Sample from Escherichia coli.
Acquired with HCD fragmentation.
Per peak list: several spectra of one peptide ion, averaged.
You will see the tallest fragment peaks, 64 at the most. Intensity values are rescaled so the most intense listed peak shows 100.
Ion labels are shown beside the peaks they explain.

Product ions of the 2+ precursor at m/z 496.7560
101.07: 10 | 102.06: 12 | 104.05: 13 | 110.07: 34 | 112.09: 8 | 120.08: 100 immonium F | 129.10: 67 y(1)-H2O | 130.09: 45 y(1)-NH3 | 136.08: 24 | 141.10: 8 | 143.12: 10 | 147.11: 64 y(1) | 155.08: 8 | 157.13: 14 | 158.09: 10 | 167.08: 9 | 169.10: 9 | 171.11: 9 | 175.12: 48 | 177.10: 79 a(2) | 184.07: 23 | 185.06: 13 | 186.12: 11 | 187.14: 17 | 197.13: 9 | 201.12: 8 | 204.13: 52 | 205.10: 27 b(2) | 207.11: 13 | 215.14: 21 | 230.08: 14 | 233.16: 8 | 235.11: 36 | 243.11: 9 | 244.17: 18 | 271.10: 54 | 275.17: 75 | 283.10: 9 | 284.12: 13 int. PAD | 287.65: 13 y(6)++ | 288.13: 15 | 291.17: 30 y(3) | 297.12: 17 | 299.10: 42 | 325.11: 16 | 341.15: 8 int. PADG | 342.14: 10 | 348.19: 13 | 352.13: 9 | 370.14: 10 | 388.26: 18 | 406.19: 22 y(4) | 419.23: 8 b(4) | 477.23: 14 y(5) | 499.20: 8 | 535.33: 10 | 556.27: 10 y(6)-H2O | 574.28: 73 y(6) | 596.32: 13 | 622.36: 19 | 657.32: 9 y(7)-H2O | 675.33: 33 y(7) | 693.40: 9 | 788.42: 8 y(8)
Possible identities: {"GFITPADGSK": "99%"}
Molecular formula: C44H69N11O15
Theoretical neutral mass: 991.4975 Da
Bond coverage: 7 of 9
Residues whose order the peaks leave open: G1-F2, G8-S9